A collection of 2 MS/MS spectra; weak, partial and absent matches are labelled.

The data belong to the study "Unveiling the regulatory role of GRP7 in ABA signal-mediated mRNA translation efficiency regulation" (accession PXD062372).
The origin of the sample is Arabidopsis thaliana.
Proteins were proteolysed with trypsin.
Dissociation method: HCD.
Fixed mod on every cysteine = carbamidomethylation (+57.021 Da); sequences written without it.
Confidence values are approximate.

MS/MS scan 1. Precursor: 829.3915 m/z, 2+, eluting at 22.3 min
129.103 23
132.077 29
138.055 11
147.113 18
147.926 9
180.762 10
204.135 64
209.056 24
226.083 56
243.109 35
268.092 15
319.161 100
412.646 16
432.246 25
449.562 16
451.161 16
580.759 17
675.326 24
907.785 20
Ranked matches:
1) KDDGN(deam)GSFGLFSLDGK [0.75]
Peak identities:
129.103 23 y1-H2O
132.077 29 unassigned
138.055 11 unassigned
147.113 18 y1
147.926 9 unassigned
180.762 10 unassigned
204.135 64 y2
209.056 24 unassigned
226.083 56 unassigned
243.109 35 unassigned
268.092 15 unassigned
319.161 100 y3
412.646 16 unassigned
432.246 25 y4
449.562 16 unassigned
451.161 16 unassigned
580.759 17 unassigned
675.326 24 unassigned
907.785 20 unassigned

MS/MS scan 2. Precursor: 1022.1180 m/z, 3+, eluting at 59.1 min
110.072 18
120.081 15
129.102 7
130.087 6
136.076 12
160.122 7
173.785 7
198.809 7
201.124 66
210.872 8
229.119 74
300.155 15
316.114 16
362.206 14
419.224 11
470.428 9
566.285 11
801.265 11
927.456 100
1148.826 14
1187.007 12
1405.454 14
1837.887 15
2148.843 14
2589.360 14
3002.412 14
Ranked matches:
1) VEAEDVGVYYCM(ox)QQREYPYTFGGGTK with an M+1 precursor [0.30]
2) VEAEDVGVYYCM(ox)Q(deam)QREYPYTFGGGTK [0.15]
3) VEAEDVGVYYCM(ox)QQ(deam)REYPYTFGGGTK [0.15]
Deamidation and a 13C precursor both add about 1 Da.
Peak identities, assuming the first:
110.072 18 unassigned
120.081 15 immonium F
129.102 7 y1-H2O
130.087 6 y1-NH3
136.076 12 immonium Y
160.122 7 unassigned
173.785 7 unassigned
198.809 7 unassigned
201.124 66 a2
210.872 8 unassigned
229.119 74 b2
300.155 15 b3
316.114 16 int. AED
362.206 14 y4
419.224 11 y5
470.428 9 unassigned
566.285 11 unassigned
801.265 11 unassigned
927.456 100 y9
1148.826 14 unassigned
1187.007 12 unassigned
1405.454 14 unassigned
1837.887 15 unassigned
2148.843 14 unassigned
2589.360 14 unassigned
3002.412 14 unassigned